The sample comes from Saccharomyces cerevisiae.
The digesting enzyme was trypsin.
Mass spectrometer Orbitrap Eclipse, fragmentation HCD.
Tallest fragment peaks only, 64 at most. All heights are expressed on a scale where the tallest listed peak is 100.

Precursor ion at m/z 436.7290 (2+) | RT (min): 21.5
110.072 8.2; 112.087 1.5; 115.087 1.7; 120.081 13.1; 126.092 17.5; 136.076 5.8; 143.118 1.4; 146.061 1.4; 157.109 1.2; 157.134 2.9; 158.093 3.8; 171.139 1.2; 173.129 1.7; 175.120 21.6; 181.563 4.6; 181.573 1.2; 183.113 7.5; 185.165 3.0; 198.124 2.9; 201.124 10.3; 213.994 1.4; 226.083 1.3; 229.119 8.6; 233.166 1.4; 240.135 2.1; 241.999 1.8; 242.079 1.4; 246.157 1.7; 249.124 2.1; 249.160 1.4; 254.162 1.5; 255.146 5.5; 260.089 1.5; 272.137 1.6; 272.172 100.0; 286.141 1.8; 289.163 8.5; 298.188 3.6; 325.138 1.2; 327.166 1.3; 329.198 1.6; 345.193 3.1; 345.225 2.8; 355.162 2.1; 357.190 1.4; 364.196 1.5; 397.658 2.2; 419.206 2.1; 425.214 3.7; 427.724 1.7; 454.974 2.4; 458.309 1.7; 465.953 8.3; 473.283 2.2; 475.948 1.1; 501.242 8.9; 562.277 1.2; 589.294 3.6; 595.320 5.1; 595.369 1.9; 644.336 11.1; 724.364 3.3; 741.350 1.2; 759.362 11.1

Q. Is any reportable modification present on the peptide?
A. Modifications to report: none.

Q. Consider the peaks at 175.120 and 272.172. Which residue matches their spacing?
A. The spacing of 97.052 matches proline (P), whose residue mass is 97.053.

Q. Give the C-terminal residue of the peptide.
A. The residue is arginine (R).

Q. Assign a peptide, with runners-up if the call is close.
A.
1. LDGSIDPR (confidence 98%)

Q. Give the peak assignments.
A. imm(R-NH3) = 112.087, y1-H2O = 157.109, y1-NH3 = 158.093, y1 = 175.120, a2 = 201.124, b2 = 229.119, DGS-H2O internal = 242.079, y2-H2O = 254.162, y2-NH3 = 255.146, DGS internal = 260.089, y2 = 272.172, b3 = 286.141, b4-H2O = 355.162, precursor-H2O++ = 427.724, y6 = 644.336, y7-H2O = 741.350, y7 = 759.362

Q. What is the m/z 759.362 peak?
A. Peak at m/z 759.362, assigned y7: the last 7 residues (DGSIDPR), charge 1+.

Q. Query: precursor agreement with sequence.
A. A theoretical m/z of 436.7272 puts the error at +4.0 ppm.

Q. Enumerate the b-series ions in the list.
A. b2 and b3.